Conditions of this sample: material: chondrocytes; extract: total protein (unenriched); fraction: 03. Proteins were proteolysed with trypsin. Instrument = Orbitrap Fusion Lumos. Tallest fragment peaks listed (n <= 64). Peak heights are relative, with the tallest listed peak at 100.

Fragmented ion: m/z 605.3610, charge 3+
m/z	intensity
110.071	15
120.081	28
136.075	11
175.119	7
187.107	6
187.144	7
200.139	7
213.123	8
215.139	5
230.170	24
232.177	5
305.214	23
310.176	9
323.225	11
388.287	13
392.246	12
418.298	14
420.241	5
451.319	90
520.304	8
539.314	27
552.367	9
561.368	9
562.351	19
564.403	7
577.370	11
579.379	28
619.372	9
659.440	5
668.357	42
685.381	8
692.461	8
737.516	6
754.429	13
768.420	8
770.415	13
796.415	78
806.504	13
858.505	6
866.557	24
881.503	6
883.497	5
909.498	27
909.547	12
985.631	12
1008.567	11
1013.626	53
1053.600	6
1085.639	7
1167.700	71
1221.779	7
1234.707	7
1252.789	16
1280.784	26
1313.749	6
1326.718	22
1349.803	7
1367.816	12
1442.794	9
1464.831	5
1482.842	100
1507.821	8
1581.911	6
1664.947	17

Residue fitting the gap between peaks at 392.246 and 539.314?
Measured gap 147.068 versus residue mass 147.068: a match to phenylalanine (F).

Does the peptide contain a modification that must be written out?
Yes, the following: a TMTpro tag on the N-terminus and a TMTpro tag on K10.

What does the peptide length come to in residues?
The peptide has 10 residues.

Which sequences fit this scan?
[TMTpro]-SFEQLVNLQK[TMTpro] 99%

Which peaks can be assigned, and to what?
120.081 is imm. F | 305.214 is tag ion | 392.246 is b1 | 451.319 is y1 | 539.314 is b2 | 561.368 is y2-H2O | 562.351 is y2-NH3 | 579.379 is y2 | 668.357 is b3 | 692.461 is y3 | 768.420 is a4 | 796.415 is b4 | 806.504 is y4 | 881.503 is a5 | 909.498 is b5 | 1008.567 is b6

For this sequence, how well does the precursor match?
The calculated m/z equals 605.3604; accordingly, the error equals +0.9 ppm.

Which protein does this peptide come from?
Chromodomain-helicase-DNA-binding protein 1-like (Chd1l, Q9CXF7), residues 596 to 605.

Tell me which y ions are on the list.
y1, y2, y3 and y4.

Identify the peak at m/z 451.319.
Identity of m/z 451.319: y1 - the last residue (K), charge 1+.